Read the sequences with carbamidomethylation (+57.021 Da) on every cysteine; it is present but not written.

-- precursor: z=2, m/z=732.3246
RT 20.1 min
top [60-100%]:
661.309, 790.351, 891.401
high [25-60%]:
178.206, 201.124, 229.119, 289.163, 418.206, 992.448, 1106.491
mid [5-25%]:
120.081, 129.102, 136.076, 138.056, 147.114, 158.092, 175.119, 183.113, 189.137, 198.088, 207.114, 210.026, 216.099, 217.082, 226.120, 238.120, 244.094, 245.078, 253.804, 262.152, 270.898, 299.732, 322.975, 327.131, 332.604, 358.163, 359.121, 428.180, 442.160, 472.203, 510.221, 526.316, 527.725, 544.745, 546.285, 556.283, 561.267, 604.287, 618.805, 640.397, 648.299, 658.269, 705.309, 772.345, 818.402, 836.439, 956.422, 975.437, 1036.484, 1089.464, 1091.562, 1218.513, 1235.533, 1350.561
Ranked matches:
- LDENTTEGWENR (prob. 0.99)
Theoretical neutral mass: 1462.6325 Da
Intensity explained: 67%
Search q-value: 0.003
From protein: Histone-lysine N-methyltransferase SETD5 (SETD5, Q9C0A6)
Position in protein: 198-209
Taxon: Homo sapiens
Precursor neutral mass: 1462.635 Da
Order not shown by the fragments: none
Ion assignments: 661.309 -> y_5, 891.401 -> y_7, 790.351 -> y_6, 229.119 -> b_2, 992.448 -> y_8, 1106.491 -> y_9, 289.163 -> y_2, 418.206 -> y_3, 201.124 -> a_2, 1235.533 -> y_10, 1350.561 -> y_11, 175.119 -> y_1, 358.163 -> b_3, 245.078 -> internal DE, 216.099 -> internal NT, 604.287 -> y_4, 359.121 -> internal DEN, 244.094 -> internal EN, 472.203 -> b_4, 1089.464 -> y_9-NH3, 772.345 -> y_6-H2O, 217.082 -> internal DE-CO, 544.745 -> y_9-H2O²⁺, 1218.513 -> y_10-NH3, 158.092 -> y_1-NH3, 198.088 -> internal NT-H2O

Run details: The analysed material came from Homo sapiens. Conditions of this sample: material: cells; genotype: overexpression of Flag-tagged SETD5 and OGT; treatment: Thiamet-G (OGA inhibitor); extract: anti-FLAG immunoprecipitation, SETD5 gel band in-gel tryptic digest. For digestion, trypsin was used. Instrument: Orbitrap Fusion Lumos (fragmentation by HCD).